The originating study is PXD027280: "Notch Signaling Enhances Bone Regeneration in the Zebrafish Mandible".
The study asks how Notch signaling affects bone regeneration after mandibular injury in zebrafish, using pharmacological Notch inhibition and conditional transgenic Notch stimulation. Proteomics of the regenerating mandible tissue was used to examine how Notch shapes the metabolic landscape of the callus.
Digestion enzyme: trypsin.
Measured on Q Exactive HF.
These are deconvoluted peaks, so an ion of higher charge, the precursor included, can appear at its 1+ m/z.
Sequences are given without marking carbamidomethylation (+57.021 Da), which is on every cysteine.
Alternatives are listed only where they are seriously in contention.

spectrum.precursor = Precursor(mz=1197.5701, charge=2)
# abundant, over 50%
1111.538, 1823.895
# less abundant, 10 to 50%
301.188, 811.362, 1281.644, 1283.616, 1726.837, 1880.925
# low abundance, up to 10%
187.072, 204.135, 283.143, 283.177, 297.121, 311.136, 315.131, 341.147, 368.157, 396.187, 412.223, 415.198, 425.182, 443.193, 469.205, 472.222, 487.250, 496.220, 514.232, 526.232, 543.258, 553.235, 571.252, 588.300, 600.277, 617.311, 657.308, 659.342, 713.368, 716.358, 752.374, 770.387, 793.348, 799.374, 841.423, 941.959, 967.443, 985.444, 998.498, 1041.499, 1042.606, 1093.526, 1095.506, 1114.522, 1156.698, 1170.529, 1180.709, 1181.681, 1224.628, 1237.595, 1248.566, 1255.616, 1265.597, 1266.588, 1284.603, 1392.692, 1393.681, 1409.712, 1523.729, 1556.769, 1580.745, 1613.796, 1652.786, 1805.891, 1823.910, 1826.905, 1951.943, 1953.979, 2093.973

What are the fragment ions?
204.135 is y2 +GK; 301.188 is y3 +P; 487.250 is y5 +GE; 588.300 is y6 +T; 659.342 is y7 +A; 716.358 is y8 +G; 998.498 is y11 +GPQ; 1111.538 is y12 +P[Oxidation]; 1224.628 is y13 +L; 1281.644 is y14 +G; 1409.712 is y15 +Q; 1556.769 is y16 +F; 1613.796 is y17 +G; 1726.837 is y18 +P[Oxidation]; 1823.895 is y19 +P; 1880.925 is y20 +G; 1951.943 is y21 +A; 187.072 is b2 +GE; 315.131 is b3 +Q; 443.193 is b5 +GA; 514.232 is b6 +A; 571.252 is b7 +G; 985.444 is b11; 1170.529 is b13 +QG; 1283.616 is b14 +L; 2093.973 is b23; 283.177 is y3-H2O; 412.223 is y4-H2O; 1093.526 is y12-H2O; 1392.692 is y15-NH3; 770.387 is y16-NH3++; 1805.891 is y19-H2O; 297.121 is b3-H2O; 425.182 is b5-H2O; 496.220 is b6-H2O; 553.235 is b7-H2O; 967.443 is b11-H2O; 1095.506 is b12-H2O; 1265.597 is b14-H2O; 1266.588 is b14-NH3; 415.198 is a5; 1255.616 is a14; 283.143 is internal-GPQ; 341.147 is internal-GEPG; 396.187 is internal-P[Oxidation]GPQ; 543.258 is internal-PP[Oxidation]GFQ; 600.277 is internal-PP[Oxidation]GFQG

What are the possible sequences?
GEQGAAGPP[Oxidation]GFQGLP[Oxidation]GPQGATGEPGK
Estimated confidence: probable, 90%

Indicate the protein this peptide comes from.
Chihuahua (col1a1a, Q6U1J5), residues 616 to 641.

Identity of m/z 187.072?
The ion b2 accounts for m/z 187.072: the first 2 residues (GE), charge 1+.

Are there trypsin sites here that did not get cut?
It has none.